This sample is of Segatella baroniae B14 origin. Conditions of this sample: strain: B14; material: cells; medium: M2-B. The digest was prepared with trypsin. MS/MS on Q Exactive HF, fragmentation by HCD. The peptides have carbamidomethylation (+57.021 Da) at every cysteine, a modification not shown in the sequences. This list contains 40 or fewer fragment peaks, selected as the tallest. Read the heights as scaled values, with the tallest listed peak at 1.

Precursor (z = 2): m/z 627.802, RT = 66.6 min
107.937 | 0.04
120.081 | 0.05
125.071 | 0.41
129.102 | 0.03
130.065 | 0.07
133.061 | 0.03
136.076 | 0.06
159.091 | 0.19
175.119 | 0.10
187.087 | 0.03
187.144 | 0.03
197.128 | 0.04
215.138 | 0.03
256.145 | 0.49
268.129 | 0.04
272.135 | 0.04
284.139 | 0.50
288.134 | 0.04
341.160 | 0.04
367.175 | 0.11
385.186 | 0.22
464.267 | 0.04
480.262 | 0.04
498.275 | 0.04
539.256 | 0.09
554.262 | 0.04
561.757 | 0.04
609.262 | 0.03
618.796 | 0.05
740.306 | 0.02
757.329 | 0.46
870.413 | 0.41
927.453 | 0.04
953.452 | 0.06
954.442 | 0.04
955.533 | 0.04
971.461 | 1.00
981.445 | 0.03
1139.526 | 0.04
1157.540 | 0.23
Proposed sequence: PWTLMSSYNR [0.99]
Theoretical neutral mass: 1253.5863 Da; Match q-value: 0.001; From protein: Exo-1,4-beta glucosidase (PBR_0352, D8DY03); Position in protein: 235-244; Order not fixed by the main ion series: M5-S6, S7-N9
Peak annotations: imm Y at 136.076, imm W at 159.091, y1 at 175.119, internal TL-28 at 187.144, internal TL-18 at 197.128, internal TL at 215.138, a2 at 256.145, y2-17 at 272.135, b2 at 284.139, internal WT at 288.134, b3-18 at 367.175, b3 at 385.186, b4-18 at 480.262, b4 at 498.275, y4 at 539.256, y5-17 at 609.262, precursor-18^2 at 618.796, y6-17 at 740.306, y6 at 757.329, y7 at 870.413, y8-18 at 953.452, y8-17 at 954.442, y8 at 971.461, y9-18 at 1139.526, y9 at 1157.540